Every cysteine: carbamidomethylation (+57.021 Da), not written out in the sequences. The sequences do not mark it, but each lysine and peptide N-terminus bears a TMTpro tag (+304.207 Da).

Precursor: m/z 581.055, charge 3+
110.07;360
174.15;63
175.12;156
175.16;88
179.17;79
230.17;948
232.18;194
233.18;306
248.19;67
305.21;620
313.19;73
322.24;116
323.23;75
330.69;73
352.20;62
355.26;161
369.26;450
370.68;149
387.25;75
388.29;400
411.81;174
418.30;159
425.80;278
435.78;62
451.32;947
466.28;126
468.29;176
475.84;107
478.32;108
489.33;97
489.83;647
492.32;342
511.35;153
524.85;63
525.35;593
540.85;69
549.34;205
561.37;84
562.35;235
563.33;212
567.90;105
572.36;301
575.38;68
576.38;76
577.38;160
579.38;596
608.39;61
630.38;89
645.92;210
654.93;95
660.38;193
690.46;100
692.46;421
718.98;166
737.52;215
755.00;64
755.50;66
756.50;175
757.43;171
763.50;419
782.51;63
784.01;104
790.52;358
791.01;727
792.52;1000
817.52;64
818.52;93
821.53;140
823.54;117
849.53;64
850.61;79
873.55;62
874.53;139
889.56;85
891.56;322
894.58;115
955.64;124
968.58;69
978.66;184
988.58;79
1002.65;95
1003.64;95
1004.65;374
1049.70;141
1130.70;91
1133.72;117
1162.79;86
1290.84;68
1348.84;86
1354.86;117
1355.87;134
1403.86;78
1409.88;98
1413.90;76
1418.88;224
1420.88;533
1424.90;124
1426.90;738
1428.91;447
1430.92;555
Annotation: 451.32: y1 +K, 579.38: y2 +Q, 692.46: y3 +L, 763.50: y4 +A, 891.56: y5 +Q, 1004.65: y6 +I, 737.52: b1 +K, 369.26: b1²⁺, 850.61: b2 +I, 425.80: b2²⁺, 978.66: b3 +Q, 489.83: b3²⁺, 1049.70: b4 +A, 525.35: b4²⁺, 1162.79: b5 +L, 1290.84: b6 +Q, 645.92: b6²⁺, 561.37: y2-H2O, 562.35: y2-NH3, 874.53: y5-NH3, 575.38: p-NH3³⁺, 313.19: internal IQA, 305.21: cleaved tag
Putative peptide: KIQALQK (moderate) or KLQALQK (very weak)

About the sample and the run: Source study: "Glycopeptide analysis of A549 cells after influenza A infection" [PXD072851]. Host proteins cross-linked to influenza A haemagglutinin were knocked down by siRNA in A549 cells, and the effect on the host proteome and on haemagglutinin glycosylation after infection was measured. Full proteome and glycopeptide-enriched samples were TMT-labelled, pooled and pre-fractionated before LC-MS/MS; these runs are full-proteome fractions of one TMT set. Recorded for this sample: organism: Homo sapiens; influenza A virus; strain: A549; material: cells; fraction: F14. Proteins were cut into peptides with trypsin. Ion dissociation was performed by HCD.